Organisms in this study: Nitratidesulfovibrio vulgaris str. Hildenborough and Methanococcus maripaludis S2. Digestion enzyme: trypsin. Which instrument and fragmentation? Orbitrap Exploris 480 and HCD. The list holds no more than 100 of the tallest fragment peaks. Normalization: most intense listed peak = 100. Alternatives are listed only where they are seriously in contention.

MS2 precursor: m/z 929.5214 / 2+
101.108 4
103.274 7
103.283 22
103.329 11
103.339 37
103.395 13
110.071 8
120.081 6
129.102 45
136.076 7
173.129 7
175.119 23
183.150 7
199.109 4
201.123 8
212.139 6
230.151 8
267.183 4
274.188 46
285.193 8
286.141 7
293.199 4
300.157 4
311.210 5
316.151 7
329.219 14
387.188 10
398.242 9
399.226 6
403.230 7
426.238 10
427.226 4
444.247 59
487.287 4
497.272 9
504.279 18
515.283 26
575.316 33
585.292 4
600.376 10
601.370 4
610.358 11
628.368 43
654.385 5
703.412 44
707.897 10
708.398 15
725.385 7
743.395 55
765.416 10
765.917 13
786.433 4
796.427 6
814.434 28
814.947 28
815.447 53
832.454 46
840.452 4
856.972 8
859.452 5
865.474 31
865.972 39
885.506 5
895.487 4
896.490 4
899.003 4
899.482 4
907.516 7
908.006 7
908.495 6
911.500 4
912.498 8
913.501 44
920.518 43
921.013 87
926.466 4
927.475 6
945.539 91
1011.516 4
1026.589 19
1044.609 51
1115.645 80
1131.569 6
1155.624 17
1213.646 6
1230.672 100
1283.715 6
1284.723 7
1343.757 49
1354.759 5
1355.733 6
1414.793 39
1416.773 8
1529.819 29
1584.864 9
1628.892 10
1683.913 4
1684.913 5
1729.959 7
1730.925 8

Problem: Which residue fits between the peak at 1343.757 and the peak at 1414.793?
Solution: With a residue mass of 71.037, alanine (A) matches the gap of 71.036.

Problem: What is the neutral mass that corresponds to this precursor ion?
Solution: In daltons, 1857.028, from (m/z − 1.00728) × 2.

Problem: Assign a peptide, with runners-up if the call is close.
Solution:
#1 KTVDALDAVLEKATEVR 99%

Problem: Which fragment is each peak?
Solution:
1230.67: y11
945.54: y8
921.01: prec-NH3^2
1115.65: y10
444.25: b4
743.40: b7
815.45: y15^2 isotope
1044.61: y9
1343.76: y12
832.45: y7
274.19: y2
703.41: y6
913.50: b9
628.37: b6
920.52: prec-H2O^2
1414.79: y13
865.97: y16^2 isotope
575.32: y5
865.47: y16^2
1529.82: y14
814.43: b8
814.95: y15^2
515.28: b5
175.12: y1
1026.59: b10
504.28: y4
1155.62: b11
708.40: y13^2 isotope
329.22: b3
765.92: y14^2 isotope
610.36: b6-H2O
1628.89: y15
765.42: y14^2
426.24: b4-H2O
707.90: y13^2
600.38: a6
387.19: int TVDA
497.27: b5-H2O
1584.86: b15
230.15: b2
201.12: int TV
173.13: int TV-CO
286.14: int VDA
725.39: b7-H2O
316.15: int TVD
403.23: y3
1284.72: b12 isotope
212.14: b2-H2O
1283.72: b12
1213.65: y11-NH3
796.43: b8-H2O
399.23: int VDAL
311.21: b3-H2O
885.51: a9
1354.76: b13
1684.91: b16 isotope
101.11: a1
896.49: b9-H2O isotope
895.49: b9-H2O
786.43: a8
487.29: a5
300.16: int DAL
1683.91: b16

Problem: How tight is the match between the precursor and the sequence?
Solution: The calculated m/z comes out at 929.5176, for an error of +4.0 ppm.

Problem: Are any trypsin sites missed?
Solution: Missed sites: 2, after K1 and K12.